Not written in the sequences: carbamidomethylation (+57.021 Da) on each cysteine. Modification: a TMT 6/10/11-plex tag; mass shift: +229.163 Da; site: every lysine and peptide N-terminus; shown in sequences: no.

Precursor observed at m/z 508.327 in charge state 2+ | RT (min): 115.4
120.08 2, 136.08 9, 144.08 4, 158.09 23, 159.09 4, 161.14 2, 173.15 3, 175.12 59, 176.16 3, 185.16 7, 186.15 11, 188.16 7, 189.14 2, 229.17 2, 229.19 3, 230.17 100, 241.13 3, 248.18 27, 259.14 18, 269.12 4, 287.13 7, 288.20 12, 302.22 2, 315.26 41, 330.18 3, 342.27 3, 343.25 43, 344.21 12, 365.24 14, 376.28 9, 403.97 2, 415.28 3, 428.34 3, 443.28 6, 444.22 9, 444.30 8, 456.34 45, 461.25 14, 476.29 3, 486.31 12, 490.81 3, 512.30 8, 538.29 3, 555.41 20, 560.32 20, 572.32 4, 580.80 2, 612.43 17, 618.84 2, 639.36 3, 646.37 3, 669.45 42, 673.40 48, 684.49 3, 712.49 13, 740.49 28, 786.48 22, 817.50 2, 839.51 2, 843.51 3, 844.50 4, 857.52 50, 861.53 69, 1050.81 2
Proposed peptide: ILVGGATR
Chance of being right: 0.99
Also possible: -
Modifications: only the fixed ones | Calculated mass: 1014.6389 Da | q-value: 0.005 | Protein: Hypoxia up-regulated protein 1 (HYOU1, Q9Y4L1) | Species: Homo sapiens | Observed mass: 1014.639 Da
What each peak is: y1-NH3 = 158.09, y1 = 175.12, whole tag = 230.17, y2-NH3 = 259.14, internal GGAT = 287.13, a1 = 315.26, y3-NH3 = 330.18, b1 = 343.25, a2 = 428.34, y5-NH3 = 444.22, b2 = 456.34, y5 = 461.25, b3 = 555.41, y6 = 560.32, b4 = 612.43, b5 = 669.45, y7 = 673.40, a6 = 712.49, b6 = 740.49

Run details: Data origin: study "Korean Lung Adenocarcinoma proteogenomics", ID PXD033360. The origin of the sample is Homo sapiens. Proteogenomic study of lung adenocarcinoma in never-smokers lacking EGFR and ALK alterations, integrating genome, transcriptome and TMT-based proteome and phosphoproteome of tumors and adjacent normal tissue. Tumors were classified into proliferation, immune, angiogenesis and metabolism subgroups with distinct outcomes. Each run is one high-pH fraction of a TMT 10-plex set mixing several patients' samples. The proteins underwent trypsin digestion. Mass spectrometer Q Exactive, fragmentation HCD.